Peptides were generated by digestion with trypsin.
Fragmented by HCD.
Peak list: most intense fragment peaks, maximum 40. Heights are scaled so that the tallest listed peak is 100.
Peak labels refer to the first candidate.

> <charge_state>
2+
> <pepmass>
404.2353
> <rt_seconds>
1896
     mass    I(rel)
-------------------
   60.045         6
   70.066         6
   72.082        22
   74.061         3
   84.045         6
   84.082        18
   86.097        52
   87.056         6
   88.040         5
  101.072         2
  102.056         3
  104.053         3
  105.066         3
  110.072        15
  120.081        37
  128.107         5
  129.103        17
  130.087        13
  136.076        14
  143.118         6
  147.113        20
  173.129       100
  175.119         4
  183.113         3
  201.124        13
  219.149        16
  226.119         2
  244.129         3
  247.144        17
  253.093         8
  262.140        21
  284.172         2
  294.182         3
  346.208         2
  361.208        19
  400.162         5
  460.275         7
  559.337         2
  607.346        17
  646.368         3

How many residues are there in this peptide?
The peptide is 7 residues long.

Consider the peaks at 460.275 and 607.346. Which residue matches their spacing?
Gap 147.071: phenylalanine (F), residue mass 147.068.

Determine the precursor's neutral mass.
Result 806.456 Da; calc: (m/z − 1.00728) × 2.

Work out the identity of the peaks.
- y(1), 147.113
- y(2), 262.140
- y(3), 361.208
- y(4), 460.275
- y(5), 607.346
- b(2), 201.124
- y(1)-H2O, 129.103
- y(1)-NH3, 130.087
- y(2)-H2O, 244.129
- b(2)-H2O, 183.113
- a(1), 60.045
- a(2), 173.129
- FV-CO internal, 219.149
- FV internal, 247.144
- imm. V, 72.082
- imm. K-NH3, 84.082
- imm. L/I, 86.097
- imm. D, 88.040
- imm. F, 120.081

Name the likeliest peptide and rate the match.
SIFVVDK
Conf.: 99%

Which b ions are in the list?
b2.

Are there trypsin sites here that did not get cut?
The peptide contains none.

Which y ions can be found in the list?
y1, y2, y3, y4 and y5.